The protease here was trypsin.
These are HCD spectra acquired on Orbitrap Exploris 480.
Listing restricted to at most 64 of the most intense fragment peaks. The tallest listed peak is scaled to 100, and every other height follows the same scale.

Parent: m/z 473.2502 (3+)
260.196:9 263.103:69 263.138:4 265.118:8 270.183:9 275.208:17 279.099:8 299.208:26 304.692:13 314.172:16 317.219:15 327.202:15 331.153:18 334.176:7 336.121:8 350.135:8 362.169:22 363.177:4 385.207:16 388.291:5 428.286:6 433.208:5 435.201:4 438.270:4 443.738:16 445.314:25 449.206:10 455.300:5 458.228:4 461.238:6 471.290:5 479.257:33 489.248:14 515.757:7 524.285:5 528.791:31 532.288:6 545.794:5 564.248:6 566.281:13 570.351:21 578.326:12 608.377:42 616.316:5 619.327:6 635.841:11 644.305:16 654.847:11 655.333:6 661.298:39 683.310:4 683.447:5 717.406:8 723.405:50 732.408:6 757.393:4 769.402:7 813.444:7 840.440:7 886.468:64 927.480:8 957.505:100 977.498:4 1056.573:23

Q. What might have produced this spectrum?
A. FDVVAYDYGLKK
Match confidence: confident

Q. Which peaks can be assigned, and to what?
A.
263.103	b2
270.183	internal VVA
275.208	y2
279.099	internal YD
299.208	internal GLK
304.692	y5^2+
314.172	internal DVV
334.176	a3
336.121	internal DYG
350.135	internal AYD
362.169	b3
385.207	internal DVVA
388.291	y3
428.286	y4-NH3
443.738	y7^2+
445.314	y4
449.206	internal VAYD
461.238	b4
479.257	y8^2+
528.791	y9^2+
578.326	y10^2+
608.377	y5
635.841	y11^2+
723.405	y6
886.468	y7
957.505	y8
1056.573	y9